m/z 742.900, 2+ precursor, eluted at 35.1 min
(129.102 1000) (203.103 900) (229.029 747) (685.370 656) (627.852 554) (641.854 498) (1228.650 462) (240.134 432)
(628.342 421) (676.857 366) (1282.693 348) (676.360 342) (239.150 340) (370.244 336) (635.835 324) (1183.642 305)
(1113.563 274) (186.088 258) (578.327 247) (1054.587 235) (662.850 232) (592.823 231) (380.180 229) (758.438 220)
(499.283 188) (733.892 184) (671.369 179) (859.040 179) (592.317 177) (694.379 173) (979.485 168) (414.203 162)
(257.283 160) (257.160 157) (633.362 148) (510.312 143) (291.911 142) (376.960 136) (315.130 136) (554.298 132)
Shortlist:
1) KQIEELKGQEVSP [very strong]
PTMs: none | Formula: C64H109N17O23 | Calculated monoisotopic mass: 1483.7882 Da | Backbone bonds with an ion: 8 of 12 | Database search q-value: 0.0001 | From protein: Ubiquitin carboxyl-terminal hydrolase isozyme L1 (UCHL1, P09936) | Protein's organism: Homo sapiens | Neutral mass: 1483.785 Da
Fragment annotation: y2 203.103, y11 1228.650, b2 257.160, b3 370.244, b4 499.283, b5 628.342, b9 1054.587, b10 1183.642, b10^2+ 592.317, b11 1282.693, b11^2+ 641.854, b12^2+ 685.370, b2-H2O 239.150, b2-NH3 240.134, b12-H2O^2+ 676.360, b12-NH3^2+ 676.857, parent-H2O^2+ 733.892, GQ internal 186.088, GQE internal 315.130, b10^2+ isotope 592.823

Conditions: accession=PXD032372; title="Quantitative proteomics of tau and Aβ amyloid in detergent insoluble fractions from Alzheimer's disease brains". In terms of species, the sample is from Homo sapiens. The sample: material: frontal cortex; clinical group: Alzheimer's disease. The peptides come from proteins digested with Lys-N. Instrument: Orbitrap Eclipse; fragmentation: HCD.